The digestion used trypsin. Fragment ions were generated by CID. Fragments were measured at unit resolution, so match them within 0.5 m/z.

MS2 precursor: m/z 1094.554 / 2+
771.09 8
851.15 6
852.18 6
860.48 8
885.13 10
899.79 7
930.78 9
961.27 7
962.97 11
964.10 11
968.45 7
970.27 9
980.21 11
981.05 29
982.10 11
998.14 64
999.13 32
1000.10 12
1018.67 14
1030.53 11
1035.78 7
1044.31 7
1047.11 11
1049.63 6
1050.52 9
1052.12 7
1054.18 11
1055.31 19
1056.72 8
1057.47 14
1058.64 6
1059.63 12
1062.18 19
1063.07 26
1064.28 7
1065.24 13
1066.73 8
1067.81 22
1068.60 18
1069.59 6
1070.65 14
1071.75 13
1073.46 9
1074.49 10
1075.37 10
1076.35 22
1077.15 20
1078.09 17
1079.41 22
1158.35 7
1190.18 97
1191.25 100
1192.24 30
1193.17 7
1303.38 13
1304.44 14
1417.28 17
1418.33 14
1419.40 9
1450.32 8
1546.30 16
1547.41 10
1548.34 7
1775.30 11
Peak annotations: 851.15 = y7+; 980.21 = y8+ +E; 1190.18 = y10+ +PI; 1303.38 = y11+ +I; 1417.28 = y12+ +N; 1546.30 = y13+ +E; 771.09 = b7+; 885.13 = b8+ +N; 998.14 = b9+ +I; 981.05 = b9-NH3+; 1191.25 = b11-NH3+; 982.10 = b9-NH3+ M+1; 999.13 = b9+ M+1; 1192.24 = b11-NH3+ M+1; 1418.33 = y12+ M+1
ID: NEAVDLENIPIEEVFESLK (probable, 90%)
Formula: C97H154N22O35
Cleavages seen: 6 of 18
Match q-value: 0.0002
Measured neutral mass: 2187.093 Da
Order not shown by the fragments: N1-L6, P10-I11, E13-K19